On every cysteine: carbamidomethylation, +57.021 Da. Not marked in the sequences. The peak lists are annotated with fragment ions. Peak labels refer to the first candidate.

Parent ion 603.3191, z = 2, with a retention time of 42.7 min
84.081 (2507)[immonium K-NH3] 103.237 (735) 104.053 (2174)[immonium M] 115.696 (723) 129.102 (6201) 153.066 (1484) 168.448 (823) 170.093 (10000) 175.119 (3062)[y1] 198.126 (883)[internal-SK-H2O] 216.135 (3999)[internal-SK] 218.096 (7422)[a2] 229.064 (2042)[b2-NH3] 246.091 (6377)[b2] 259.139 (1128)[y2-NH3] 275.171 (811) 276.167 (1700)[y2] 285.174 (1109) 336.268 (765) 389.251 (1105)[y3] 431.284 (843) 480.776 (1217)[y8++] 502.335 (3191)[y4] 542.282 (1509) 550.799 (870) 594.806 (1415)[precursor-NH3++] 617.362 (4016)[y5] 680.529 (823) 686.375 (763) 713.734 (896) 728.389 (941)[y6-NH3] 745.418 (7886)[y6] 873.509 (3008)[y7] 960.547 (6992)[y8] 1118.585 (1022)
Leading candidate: NMSKQDLITR
Match probability: 99%
Chemical formula: C49H88N16O17S | Monoisotopic mass: 1204.6234 Da | Precursor mass error: +0.2 ppm | Matched intensity: 68% | Backbone bonds with an ion: 8 of 9 | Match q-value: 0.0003 | Source protein: Uncharacterized protein (CHLRE_14g617900v5, A8HNX3) | Protein positions: 11-20 | Precursor neutral mass: 1204.624 Da | Stretches of unproven order: N1-M2

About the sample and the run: The material is from Chlamydomonas reinhardtii. The protein sample was treated with trypsin for digestion. MS/MS acquired on Q Exactive.